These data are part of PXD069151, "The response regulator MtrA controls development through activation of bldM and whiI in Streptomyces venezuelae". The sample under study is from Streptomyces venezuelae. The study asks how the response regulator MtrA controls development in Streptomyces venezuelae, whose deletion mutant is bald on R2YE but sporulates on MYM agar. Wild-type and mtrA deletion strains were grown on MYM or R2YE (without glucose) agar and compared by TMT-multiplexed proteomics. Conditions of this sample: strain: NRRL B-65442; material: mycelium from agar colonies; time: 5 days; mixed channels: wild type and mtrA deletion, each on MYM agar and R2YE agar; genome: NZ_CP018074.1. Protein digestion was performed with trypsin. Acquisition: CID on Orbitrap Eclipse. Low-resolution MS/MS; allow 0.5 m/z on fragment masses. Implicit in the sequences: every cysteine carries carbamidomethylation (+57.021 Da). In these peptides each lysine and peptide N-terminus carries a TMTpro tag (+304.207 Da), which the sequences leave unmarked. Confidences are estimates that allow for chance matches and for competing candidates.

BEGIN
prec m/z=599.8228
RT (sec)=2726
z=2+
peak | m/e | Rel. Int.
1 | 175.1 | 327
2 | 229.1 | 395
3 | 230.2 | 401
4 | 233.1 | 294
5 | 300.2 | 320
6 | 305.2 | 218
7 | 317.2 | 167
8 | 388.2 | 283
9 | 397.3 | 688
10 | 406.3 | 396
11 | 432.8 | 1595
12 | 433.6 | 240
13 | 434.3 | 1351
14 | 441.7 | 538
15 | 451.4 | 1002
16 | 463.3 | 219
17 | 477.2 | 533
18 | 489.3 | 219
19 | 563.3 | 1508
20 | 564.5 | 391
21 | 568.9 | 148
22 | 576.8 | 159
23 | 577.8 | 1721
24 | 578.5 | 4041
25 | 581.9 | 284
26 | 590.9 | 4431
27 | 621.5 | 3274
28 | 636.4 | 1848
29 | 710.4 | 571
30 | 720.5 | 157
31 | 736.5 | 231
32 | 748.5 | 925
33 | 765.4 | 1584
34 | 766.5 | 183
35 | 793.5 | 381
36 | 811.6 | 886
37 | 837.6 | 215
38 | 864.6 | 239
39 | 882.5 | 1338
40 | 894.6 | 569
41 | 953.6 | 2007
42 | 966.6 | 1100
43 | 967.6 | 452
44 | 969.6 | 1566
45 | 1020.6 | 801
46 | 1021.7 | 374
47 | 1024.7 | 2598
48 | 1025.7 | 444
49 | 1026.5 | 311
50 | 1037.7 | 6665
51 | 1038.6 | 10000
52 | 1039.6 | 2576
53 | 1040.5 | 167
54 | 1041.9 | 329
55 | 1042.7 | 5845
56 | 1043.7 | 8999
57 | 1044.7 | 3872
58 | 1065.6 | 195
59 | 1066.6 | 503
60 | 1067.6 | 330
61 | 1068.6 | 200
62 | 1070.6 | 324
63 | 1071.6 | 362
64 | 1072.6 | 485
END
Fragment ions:
175.1  y1
229.1  y2-NH3
300.2  y3-NH3
317.2  y3
388.2  y4
406.3  a1
434.3  b1
489.3  y5
563.3  b2
564.5  b2 iso1
590.9  precursor-H2O++
636.4  y6
710.4  b3
748.5  y7-NH3
765.4  y7
766.5  y7 iso1
793.5  b4-H2O
811.6  b4
864.6  b5-H2O
882.5  b5
953.6  b6
1024.7  b7
1025.7  b7 iso1
Peptide: EEFTAAAR - secure
Calculated monoisotopic mass: 1197.6314 Da
Cleavages seen: 7 of 7
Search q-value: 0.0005
Precursor neutral mass: 1197.631 Da
Stretches of unproven order: none